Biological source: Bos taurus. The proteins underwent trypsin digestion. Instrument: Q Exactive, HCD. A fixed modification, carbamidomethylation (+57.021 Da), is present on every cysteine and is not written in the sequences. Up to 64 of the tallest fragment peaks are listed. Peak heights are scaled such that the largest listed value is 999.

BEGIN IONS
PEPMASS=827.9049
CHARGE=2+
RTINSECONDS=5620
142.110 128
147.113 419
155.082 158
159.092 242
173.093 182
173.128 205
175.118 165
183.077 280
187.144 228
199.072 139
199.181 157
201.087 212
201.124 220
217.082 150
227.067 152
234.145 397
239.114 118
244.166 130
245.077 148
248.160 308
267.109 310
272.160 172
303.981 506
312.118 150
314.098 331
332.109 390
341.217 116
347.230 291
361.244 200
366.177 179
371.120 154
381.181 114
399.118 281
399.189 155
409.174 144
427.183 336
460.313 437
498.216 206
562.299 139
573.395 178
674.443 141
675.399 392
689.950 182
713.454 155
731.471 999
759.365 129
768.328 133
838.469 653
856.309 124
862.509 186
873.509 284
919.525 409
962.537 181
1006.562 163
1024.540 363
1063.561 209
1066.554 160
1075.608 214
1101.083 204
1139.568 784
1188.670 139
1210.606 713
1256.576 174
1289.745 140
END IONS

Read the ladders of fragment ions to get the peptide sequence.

Precursor m/z 827.9049 at 2+ works out to 1653.795 Da neutral mass.

With water plus a proton (19.018) as the starting point, the y ladder from the C-terminus reads:
y1 147.113: +128.095 = K
y2 248.160: +101.047 = T
y3 361.244: +113.084 = L/I
y4 460.313: +99.069 = V
y6 675.399: +215.086 = a gap that may be N + T, or Q + S (this step gives no order)
y7 838.469: +163.070 = Y
y8 1024.540: +186.071 = W
y9 1139.568: +115.028 = D
y10 1210.606: +71.038 = A
From the end of the y ladder to the whole peptide (MH+): 444.20 = a gap (residues unknown)

b series, reading in from the N-terminus, initial value a proton (1.007):
b2 245.077: +244.070 = a gap that may be D + E, or M(+15.99) + P (this step gives no order)
b3 332.109: +87.032 = S

Joining the ladders at b 332.109 and y 1210.606: 113.09 = L/I

What the steps support is {244.070}SLADWY{215.086}VLTK; they leave the rest open. I and L are not distinguished.

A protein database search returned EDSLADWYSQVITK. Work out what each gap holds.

ED accounts for the 244.070 gap (calc. 244.070).
SQ accounts for the 215.086 gap (calc. 215.091).
The peptide's calculated mass is 1653.789 Da.

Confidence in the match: secure
Peak labels:
y1 147.11
imm(W) 159.09
a2 217.08
b2-18 227.07
b2 245.08
y2 248.16
internal SLA 272.16
b3-18 314.10
b3 332.11
internal QVI 341.22
y3 361.24
b4-18 427.18
y4 460.31
b5-18 498.22
y6 675.40
y7 838.47
y8 1024.54
y9 1139.57
y10 1210.61